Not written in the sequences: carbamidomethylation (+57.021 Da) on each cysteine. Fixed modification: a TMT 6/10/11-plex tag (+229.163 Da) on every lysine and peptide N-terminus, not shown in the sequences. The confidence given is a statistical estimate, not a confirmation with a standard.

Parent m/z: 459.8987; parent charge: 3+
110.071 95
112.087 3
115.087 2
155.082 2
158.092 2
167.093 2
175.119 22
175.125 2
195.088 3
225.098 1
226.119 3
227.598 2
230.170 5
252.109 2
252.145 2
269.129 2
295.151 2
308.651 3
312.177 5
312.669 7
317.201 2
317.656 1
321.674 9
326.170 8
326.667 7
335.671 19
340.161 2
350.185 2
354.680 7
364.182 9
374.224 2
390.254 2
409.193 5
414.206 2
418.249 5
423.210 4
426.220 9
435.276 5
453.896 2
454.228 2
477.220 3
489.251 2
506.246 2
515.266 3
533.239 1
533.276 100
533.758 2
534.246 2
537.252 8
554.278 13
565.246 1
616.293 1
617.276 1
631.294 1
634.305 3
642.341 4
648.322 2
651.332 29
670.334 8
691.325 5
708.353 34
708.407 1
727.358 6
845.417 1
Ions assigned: 175.119 -> y1 +R, 312.177 -> y2 +H, 426.220 -> y3 +N, 554.278 -> y4 +Q, 651.332 -> y5 +P, 326.170 -> y5++, 708.353 -> y6 +G, 354.680 -> y6++, 845.417 -> y7 +H, 423.210 -> y7++, 317.201 -> b1 +S, 418.249 -> b2 +T, 533.276 -> b3 +D, 670.334 -> b4 +H, 335.671 -> b4++, 727.358 -> b5 +G, 364.182 -> b5++, 533.758 -> b8++ +PQN, 158.092 -> y1-NH3, 295.151 -> y2-NH3, 409.193 -> y3-NH3, 537.252 -> y4-NH3, 269.129 -> y4-NH3++, 634.305 -> y5-NH3, 317.656 -> y5-NH3++, 691.325 -> y6-NH3, 515.266 -> b3-H2O, 326.667 -> b4-H2O++, 390.254 -> a2, 642.341 -> a4, 453.896 -> parent-H2O+++, 454.228 -> parent-NH3+++, 155.082 -> internal GP, 167.093 -> internal HG-CO, 195.088 -> internal HG, 226.119 -> internal PQ, 252.109 -> internal NH, 340.161 -> internal PQN, 477.220 -> internal PQNH, 110.071 -> immonium H, 112.087 -> immonium R-NH3, 230.170 -> whole tag
Best match: STDHGPQNHR
Certainty: high
Close rivals: -
Share of listed intensity explained: 89%; Bonds covered: 9 of 9; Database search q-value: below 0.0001; Protein match: Mitochondrial 10-formyltetrahydrofolate dehydrogenase (Aldh1l2, Q8K009); Position in protein: 764-773; Precursor neutral mass: 1376.674 Da; Order taken from the database: none

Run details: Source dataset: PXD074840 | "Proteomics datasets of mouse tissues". Taxonomy: Mus musculus. Sample details: strain: C57BL/6N; sex: male and female mixed in TMT set. Peptides were produced with trypsin as the protease. Instrument and fragmentation method: Orbitrap Exploris 240, HCD.